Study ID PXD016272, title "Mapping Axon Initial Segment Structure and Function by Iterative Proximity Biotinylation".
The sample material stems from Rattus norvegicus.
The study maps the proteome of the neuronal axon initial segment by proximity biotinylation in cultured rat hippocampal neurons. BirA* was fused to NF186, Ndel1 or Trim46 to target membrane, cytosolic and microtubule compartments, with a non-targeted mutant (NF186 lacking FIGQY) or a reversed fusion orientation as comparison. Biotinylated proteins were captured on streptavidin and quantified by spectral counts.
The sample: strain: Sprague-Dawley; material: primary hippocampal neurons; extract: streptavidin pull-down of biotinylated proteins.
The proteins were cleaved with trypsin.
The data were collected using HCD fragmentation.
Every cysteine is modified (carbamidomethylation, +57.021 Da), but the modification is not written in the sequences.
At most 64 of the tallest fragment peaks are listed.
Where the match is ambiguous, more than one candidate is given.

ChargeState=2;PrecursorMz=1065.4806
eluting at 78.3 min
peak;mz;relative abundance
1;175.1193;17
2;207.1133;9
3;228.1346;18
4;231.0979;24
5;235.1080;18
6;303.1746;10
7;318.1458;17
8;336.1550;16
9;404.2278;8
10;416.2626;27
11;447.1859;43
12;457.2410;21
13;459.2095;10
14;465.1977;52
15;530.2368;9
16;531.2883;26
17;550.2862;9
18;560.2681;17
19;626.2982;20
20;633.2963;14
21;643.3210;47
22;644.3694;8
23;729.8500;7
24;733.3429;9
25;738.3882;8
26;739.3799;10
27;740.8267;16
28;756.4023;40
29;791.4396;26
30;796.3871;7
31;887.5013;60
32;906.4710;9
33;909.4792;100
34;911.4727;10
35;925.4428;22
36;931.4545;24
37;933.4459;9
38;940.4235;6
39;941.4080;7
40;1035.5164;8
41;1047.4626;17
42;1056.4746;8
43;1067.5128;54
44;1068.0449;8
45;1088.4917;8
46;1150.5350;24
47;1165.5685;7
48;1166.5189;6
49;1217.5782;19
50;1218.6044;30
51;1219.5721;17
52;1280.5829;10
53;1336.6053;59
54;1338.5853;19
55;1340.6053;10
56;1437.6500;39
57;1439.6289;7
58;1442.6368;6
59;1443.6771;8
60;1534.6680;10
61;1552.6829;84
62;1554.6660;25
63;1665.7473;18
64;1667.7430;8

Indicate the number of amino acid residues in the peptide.
The peptide has 18 residues.

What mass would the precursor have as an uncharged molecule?
By the relation M = (m/z − 1.00728) × 2, M is 2128.947 Da.

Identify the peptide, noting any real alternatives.
SFTEIDTGEDEDFLDLQR, 99%

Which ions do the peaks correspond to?
y1 +R 175.12, y2 +Q 303.17, y3 +L 416.26, y4 +D 531.29, y5 +L 644.37, y6 +F 791.44, y7 +D 906.47, y8 +E 1035.52, y9 +D 1150.54, y11 +GE 1336.61, y12 +T 1437.65, y13 +D 1552.68, y14 +I 1665.75, b2 +SF 235.11, b3 +T 336.16, b4 +E 465.20, y13-H2O 1534.67, b3-H2O 318.15, b4-H2O 447.19, b5-H2O 560.27, a2 207.11, prec-H2O++ 1056.47, TE internal 231.10, TEID internal 459.21

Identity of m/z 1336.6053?
The m/z 1336.6053 peak is y11, meaning the last 11 residues (GEDEDFLDLQR), charge 1+.

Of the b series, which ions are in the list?
b2, b3 and b4.

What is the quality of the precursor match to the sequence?
The theoretical m/z is 1065.4791, which gives an error of +1.4 ppm.